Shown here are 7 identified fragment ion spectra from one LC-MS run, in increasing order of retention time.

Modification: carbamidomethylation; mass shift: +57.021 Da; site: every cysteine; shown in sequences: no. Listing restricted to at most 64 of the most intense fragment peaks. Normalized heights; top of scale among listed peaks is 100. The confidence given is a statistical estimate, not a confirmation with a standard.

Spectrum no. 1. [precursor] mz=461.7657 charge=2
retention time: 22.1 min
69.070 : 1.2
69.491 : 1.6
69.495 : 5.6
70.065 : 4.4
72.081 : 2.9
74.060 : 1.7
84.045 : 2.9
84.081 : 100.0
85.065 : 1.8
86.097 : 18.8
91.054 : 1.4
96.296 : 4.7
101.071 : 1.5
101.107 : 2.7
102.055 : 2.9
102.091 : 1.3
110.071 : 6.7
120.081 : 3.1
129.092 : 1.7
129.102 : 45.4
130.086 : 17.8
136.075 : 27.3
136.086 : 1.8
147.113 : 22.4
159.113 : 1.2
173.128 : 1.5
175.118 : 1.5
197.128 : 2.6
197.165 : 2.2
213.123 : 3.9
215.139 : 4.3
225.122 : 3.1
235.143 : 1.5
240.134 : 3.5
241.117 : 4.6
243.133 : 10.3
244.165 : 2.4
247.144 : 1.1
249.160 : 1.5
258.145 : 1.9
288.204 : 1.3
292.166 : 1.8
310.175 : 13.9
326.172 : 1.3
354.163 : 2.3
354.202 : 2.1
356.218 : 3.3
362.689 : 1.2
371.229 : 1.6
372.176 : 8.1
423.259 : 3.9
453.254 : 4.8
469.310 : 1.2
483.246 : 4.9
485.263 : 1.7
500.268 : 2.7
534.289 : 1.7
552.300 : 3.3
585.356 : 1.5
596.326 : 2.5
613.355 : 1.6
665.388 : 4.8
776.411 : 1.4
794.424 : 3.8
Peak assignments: 84.045 (E-H2O immonium), 84.081 (K-NH3 immonium), 86.097 (L/I immonium), 101.107 (a1), 102.055 (E immonium), 129.102 (y1-H2O), 130.086 (y1-NH3), 136.075 (Y immonium), 147.113 (y1), 240.134 (b2-H2O), 241.117 (b2-NH3), 258.145 (b2), 292.166 (y2-H2O), 310.175 (y2), 354.163 (internal EIE-H2O), 354.202 (b3-NH3), 356.218 (internal IEI), 371.229 (b3), 372.176 (internal EIE), 423.259 (y3), 453.254 (precursor-NH3++), 483.246 (b4-NH3), 485.263 (internal EIEI), 500.268 (b4), 534.289 (y4-H2O), 552.300 (y4), 585.356 (a5), 596.326 (b5-NH3), 613.355 (b5), 665.388 (y5), 776.411 (b6), 794.424 (y6)
Rank 1: KEIEIYK
Posterior probability: 99%

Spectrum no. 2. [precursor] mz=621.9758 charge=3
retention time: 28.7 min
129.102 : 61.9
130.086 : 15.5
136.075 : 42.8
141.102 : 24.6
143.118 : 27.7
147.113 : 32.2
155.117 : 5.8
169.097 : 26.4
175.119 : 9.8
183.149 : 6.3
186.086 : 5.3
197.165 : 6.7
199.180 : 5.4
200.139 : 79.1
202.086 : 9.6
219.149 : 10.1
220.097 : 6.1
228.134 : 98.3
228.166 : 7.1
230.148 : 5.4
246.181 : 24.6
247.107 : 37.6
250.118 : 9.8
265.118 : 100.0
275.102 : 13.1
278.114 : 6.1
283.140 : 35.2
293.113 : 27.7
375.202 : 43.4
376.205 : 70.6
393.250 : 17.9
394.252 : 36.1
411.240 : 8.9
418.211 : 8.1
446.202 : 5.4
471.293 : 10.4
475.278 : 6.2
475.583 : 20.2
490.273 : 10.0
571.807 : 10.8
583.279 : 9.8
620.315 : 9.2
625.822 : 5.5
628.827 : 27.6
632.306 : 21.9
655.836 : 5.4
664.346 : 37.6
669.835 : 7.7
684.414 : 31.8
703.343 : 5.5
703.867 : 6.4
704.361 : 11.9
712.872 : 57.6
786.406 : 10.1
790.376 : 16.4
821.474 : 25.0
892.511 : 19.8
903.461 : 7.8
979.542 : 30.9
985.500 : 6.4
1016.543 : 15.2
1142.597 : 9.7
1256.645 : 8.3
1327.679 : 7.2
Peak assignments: 129.102 (y1-H2O), 130.086 (y1-NH3), 136.075 (Y immonium), 141.102 (internal PA-CO), 147.113 (y1), 169.097 (internal PA), 186.086 (internal AN), 200.139 (internal NI-CO), 228.134 (internal NI), 250.118 (internal NY-CO), 265.118 (a2), 275.102 (b2-H2O), 278.114 (internal NY), 283.140 (internal PAN), 293.113 (b2), 411.240 (y7++), 446.202 (internal PANY), 471.293 (y4), 475.583 (y13+++), 490.273 (y9++), 571.807 (y10++), 620.315 (y11-NH3++), 628.827 (y11++), 655.836 (y12-NH3++), 664.346 (y12++), 684.414 (y6), 703.867 (y13-H2O++), 704.361 (y13-NH3++), 712.872 (y13++), 786.406 (y14++), 821.474 (y7), 892.511 (y8), 979.542 (y9), 1142.597 (y10), 1256.645 (y11), 1327.679 (y12)
Rank 1: EYFPANYSAHGRPNIK
Posterior probability: 99%

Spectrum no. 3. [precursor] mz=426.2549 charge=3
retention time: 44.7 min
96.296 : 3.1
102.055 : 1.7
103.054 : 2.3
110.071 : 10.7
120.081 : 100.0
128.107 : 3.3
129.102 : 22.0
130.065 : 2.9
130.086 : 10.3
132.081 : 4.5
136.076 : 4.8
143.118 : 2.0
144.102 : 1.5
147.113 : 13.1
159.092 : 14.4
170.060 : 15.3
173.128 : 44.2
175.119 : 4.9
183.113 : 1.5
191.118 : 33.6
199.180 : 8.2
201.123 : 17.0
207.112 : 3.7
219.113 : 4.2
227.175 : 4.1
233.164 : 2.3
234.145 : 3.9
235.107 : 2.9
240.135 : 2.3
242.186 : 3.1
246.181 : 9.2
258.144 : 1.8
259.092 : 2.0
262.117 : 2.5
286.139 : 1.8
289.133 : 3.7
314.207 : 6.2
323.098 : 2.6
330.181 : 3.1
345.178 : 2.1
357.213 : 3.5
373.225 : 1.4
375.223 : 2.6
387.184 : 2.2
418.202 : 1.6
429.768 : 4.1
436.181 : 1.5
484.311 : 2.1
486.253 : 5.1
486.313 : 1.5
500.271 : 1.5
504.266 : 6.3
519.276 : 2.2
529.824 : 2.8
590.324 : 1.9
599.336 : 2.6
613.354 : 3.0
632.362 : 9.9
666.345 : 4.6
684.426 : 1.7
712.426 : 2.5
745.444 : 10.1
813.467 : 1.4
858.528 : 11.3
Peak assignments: 102.055 (E immonium), 120.081 (F immonium), 129.102 (y1-H2O), 130.086 (y1-NH3), 147.113 (y1), 173.128 (internal SI-CO), 183.113 (internal SI-H2O), 191.118 (a2), 199.180 (internal IL-CO), 201.123 (internal SI), 207.112 (internal FS-CO), 219.113 (b2), 227.175 (internal IL), 235.107 (internal FS), 240.135 (internal KE-H2O), 242.186 (internal LK), 246.181 (y2), 258.144 (internal KE), 259.092 (internal EE), 314.207 (internal SIL), 357.213 (y3-H2O), 373.225 (y6++), 375.223 (y3), 387.184 (internal KEE), 429.768 (y7++), 484.311 (internal LLKE), 486.253 (y4-H2O), 486.313 (y8++), 500.271 (internal LKEE), 504.266 (y4), 529.824 (y9++), 632.362 (y5), 745.444 (y6), 858.528 (y7)
Rank 1: AFSILLKEEVK
Posterior probability: 99%

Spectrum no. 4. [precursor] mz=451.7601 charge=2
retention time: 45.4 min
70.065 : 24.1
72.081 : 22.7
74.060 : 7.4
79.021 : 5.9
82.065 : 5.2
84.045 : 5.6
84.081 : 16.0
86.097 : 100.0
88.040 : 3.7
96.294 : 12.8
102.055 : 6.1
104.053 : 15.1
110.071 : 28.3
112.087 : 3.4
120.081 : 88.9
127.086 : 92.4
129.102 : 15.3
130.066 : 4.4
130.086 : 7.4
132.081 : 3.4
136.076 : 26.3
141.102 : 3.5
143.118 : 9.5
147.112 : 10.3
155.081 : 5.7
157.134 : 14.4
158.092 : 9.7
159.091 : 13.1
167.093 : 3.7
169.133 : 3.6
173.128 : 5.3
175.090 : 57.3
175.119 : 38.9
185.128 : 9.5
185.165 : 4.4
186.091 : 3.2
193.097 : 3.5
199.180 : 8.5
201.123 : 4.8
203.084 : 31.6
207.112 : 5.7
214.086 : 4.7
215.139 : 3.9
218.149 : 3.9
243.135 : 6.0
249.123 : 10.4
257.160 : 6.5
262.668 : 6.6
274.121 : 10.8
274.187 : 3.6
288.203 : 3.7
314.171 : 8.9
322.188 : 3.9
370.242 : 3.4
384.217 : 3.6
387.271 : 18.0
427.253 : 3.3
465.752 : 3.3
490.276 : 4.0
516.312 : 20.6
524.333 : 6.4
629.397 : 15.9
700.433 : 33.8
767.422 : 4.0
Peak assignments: 72.081 (V immonium), 84.045 (E-H2O immonium), 86.097 (L/I immonium), 102.055 (E immonium), 104.053 (M immonium), 112.087 (R-NH3 immonium), 157.134 (internal AL-CO), 158.092 (y1-NH3), 175.090 (a2), 175.119 (y1), 185.128 (internal AL), 203.084 (b2), 215.139 (internal LE-CO), 243.135 (internal LE), 257.160 (y2-NH3), 274.121 (b3), 274.187 (y2), 314.171 (internal ALE), 370.242 (y3-NH3), 387.271 (y3), 427.253 (internal ALEL), 516.312 (y4), 629.397 (y5), 700.433 (y6)
Rank 1: AMALELVR
Posterior probability: 99%

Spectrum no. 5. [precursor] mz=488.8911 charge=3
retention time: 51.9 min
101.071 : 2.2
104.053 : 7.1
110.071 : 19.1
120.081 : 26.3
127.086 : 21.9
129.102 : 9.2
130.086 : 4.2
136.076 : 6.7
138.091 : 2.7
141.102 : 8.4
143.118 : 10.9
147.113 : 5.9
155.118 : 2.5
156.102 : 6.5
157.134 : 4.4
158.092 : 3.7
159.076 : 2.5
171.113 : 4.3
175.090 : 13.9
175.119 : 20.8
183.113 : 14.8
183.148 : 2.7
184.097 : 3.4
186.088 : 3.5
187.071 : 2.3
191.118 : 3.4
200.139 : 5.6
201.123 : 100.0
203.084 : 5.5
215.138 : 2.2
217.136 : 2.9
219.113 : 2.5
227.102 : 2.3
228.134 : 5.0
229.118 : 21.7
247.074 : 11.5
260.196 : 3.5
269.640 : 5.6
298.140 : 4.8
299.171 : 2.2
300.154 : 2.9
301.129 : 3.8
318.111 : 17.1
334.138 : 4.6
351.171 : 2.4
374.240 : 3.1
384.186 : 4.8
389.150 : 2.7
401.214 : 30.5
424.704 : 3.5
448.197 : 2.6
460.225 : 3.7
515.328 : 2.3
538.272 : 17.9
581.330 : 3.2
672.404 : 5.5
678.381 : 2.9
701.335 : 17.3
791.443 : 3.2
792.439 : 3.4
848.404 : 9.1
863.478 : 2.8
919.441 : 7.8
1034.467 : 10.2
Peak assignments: 104.053 (M immonium), 110.071 (H immonium), 120.081 (F immonium), 136.076 (Y immonium), 158.092 (y1-NH3), 159.076 (internal DA-CO), 175.090 (internal AM-CO), 175.119 (y1), 187.071 (internal DA), 191.118 (internal AF-CO), 201.123 (a2), 203.084 (internal AM), 219.113 (internal AF), 227.102 (internal PE), 229.118 (b2), 247.074 (internal MD), 269.640 (y4++), 300.154 (b3), 301.129 (internal YH), 318.111 (internal AMD), 334.138 (internal DAF), 351.171 (y5++), 384.186 (y3-NH3), 389.150 (internal AMDA), 401.214 (y3), 424.704 (y6++), 448.197 (internal FYH), 460.225 (y7++), 538.272 (y4), 701.335 (y5), 848.404 (y6), 919.441 (y7), 1034.467 (y8)
Rank 1: DLAMDAFYHPER
Posterior probability: 99%

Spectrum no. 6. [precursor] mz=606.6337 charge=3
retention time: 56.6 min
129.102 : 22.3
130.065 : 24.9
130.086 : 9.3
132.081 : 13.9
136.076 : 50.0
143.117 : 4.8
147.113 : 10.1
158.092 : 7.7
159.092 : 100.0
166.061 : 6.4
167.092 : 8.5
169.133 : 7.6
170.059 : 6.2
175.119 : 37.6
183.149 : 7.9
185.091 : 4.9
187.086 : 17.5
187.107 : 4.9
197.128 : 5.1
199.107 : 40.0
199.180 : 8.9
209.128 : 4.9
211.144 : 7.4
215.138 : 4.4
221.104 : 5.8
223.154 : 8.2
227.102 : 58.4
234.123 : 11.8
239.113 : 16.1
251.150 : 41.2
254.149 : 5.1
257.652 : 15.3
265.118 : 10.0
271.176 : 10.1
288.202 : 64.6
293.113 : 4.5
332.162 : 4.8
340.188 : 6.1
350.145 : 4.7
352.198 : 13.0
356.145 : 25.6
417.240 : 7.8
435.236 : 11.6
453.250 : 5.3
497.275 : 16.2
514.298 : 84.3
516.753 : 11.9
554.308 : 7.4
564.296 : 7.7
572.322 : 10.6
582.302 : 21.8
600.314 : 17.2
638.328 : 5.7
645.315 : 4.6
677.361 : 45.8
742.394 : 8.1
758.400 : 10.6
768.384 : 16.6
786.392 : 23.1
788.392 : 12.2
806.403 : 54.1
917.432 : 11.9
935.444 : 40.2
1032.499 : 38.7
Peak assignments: 136.076 (Y immonium), 158.092 (y1-NH3), 159.092 (W immonium), 175.119 (y1), 199.107 (internal PE-CO), 209.128 (y3++), 221.104 (internal HT-H2O), 223.154 (a2), 227.102 (internal PE), 239.113 (internal HT), 251.150 (b2), 257.652 (y4++), 265.118 (internal EY-CO), 271.176 (y2-NH3), 288.202 (y2), 293.113 (internal EY), 340.188 (internal PEI), 352.198 (b3), 356.145 (internal PEE), 435.236 (b4-H2O), 453.250 (b4), 497.275 (y4-NH3), 514.298 (y4), 516.753 (y8++), 572.322 (a5), 582.302 (b5-H2O), 600.314 (b5), 677.361 (y5), 758.400 (a6), 768.384 (b6-H2O), 786.392 (b6), 788.392 (y6-H2O), 806.403 (y6), 917.432 (y7-H2O), 935.444 (y7), 1032.499 (y8)
Rank 1: LHTTFWPEEYPEIR
Posterior probability: 99%

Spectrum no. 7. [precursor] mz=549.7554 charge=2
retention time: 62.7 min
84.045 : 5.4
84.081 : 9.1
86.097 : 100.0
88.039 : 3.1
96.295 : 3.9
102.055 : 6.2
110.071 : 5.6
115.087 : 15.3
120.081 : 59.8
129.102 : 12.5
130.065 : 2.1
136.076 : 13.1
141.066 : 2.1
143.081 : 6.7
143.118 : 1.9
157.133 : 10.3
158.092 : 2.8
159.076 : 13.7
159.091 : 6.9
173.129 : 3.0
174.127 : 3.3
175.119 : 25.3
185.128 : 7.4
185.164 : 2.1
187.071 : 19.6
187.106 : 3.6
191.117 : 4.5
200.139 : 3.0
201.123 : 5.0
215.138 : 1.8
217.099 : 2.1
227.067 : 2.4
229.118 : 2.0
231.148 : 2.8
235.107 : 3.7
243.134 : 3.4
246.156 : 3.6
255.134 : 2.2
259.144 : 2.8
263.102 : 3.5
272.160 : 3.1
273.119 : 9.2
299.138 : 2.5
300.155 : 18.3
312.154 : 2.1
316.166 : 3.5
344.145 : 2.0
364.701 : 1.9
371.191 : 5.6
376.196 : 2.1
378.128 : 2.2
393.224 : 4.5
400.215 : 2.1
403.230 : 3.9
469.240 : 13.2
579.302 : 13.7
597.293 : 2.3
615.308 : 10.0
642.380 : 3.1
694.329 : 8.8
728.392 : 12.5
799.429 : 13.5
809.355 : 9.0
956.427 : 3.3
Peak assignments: 88.039 (D immonium), 115.087 (a2), 120.081 (F immonium), 143.081 (b2), 158.092 (y1-NH3), 159.091 (W immonium), 175.119 (y1), 246.156 (y2), 376.196 (y3-NH3), 378.128 (internal FDD), 393.224 (y3), 579.302 (y4), 694.329 (y5), 809.355 (y6), 956.427 (y7)
Rank 1: AAFDDWFAR
Posterior probability: 99%

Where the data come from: Species of origin: Escherichia coli. The digestion used trypsin. MS2 spectra: HCD, acquired on Q Exactive.